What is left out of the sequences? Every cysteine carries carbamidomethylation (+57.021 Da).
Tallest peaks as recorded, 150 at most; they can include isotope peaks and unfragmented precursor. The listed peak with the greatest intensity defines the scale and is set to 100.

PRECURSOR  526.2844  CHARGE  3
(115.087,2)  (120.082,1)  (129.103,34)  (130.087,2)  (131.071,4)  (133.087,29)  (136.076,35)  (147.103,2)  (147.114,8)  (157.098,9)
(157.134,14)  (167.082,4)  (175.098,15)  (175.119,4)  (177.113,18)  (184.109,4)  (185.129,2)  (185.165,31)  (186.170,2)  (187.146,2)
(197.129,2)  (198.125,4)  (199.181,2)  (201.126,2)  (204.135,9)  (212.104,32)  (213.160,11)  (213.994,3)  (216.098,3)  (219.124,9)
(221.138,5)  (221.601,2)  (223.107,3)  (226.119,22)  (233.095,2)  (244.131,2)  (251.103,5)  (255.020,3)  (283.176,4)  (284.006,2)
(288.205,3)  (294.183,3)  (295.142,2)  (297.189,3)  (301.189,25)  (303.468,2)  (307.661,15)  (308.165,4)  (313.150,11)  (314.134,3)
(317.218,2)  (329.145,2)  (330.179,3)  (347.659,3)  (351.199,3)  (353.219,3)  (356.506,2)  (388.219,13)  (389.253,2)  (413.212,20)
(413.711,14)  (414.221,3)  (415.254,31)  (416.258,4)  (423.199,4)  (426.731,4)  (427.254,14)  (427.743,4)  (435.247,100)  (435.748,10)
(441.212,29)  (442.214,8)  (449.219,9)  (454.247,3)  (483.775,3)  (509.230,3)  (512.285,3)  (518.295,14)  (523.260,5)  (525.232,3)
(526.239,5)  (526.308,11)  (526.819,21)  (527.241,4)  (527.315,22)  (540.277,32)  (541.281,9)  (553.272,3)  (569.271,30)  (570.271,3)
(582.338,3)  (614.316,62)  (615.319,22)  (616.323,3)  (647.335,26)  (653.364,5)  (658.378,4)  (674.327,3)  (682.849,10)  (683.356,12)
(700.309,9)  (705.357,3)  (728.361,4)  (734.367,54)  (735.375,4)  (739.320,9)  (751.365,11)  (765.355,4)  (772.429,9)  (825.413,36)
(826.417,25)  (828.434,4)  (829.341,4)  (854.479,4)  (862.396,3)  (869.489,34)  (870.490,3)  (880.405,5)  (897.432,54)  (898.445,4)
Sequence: IVPQSQVPNPESPGK, very strong
PTMs: none; Chemical formula: C69H113N19O23; Calculated monoisotopic mass: 1575.8257 Da; Error: +3.6 ppm; Protein's organism: Homo sapiens; Measured neutral mass: 1575.831 Da; Order taken from the database: I1-V2, P3-Q6, P10-E11
Fragment matches: 129.103: y1-H2O; 130.087: y1-NH3; 147.114: y1; 185.165: a2; 186.170: a2 13C; 204.135: y2; 213.160: b2; 283.176: y3-H2O; 295.142: internal PQS-H2O; 301.189: y3; 307.661: y6^2; 308.165: y6^2 13C; 313.150: internal PQS; 314.134: internal PES; 388.219: y4; 413.212: y8^2; 413.711: y8^2 13C; 441.212: internal PQSQ; 442.214: internal PQSQ 13C; 525.232: internal PNPES; 540.277: internal PQSQV; 541.281: internal PQSQV 13C; 614.316: y6; 615.319: y6 13C; 616.323: y6 13C2; 653.364: b6; 674.327: y13-NH3^2; 682.849: y13^2; 683.356: y13^2 13C; 728.361: y7; 825.413: y8; 826.417: y8 13C

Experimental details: Species: Homo sapiens. The proteins underwent trypsin digestion. Fragmentation was carried out by HCD.